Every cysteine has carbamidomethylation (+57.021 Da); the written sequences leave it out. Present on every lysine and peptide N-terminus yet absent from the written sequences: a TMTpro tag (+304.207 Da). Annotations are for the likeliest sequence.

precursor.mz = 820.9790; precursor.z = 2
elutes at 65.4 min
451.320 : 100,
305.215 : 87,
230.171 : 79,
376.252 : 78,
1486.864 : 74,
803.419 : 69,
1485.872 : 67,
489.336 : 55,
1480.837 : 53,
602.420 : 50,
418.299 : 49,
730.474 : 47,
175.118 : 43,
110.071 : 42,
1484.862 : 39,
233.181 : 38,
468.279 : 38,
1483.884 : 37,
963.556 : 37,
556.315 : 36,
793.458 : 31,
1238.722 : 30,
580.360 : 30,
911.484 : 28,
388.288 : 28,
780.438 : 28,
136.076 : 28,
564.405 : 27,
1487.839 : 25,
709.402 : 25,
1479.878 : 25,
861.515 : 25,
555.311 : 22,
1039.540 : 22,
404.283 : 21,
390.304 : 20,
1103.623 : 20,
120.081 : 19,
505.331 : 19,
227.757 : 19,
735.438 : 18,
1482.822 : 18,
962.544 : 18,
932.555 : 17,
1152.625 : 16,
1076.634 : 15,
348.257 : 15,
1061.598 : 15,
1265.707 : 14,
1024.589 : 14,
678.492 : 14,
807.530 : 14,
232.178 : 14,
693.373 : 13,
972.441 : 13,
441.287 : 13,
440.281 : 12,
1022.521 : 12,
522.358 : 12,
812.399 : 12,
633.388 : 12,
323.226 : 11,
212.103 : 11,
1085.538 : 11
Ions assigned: 451.320 [y1 +K], 580.360 [y2 +E], 709.402 [y3 +E], 780.438 [y4 +A], 911.484 [y5 +M], 1039.540 [y6 +Q], 1152.625 [y7 +L], 1265.707 [y8 +L], 376.252 [b1 +A], 489.336 [b2 +L], 602.420 [b3 +L], 730.474 [b4 +Q], 861.515 [b5 +M], 932.555 [b6 +A], 1061.598 [b7 +E], 1022.521 [y6-NH3], 348.257 [a1], 305.215 [cleaved tag]
Likeliest peptide: ALLQMAEEK
Conf.: confident
Elemental formula: C60[13C]14H127N13[15N]4O21S
Calculated monoisotopic mass: 1639.9464 Da
Precursor mass error: -1.8 ppm
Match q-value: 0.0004

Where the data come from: Organism(s): Homo sapiens. Recorded for this sample: material: cells. Proteolysis: trypsin. Ions fragmented via HCD.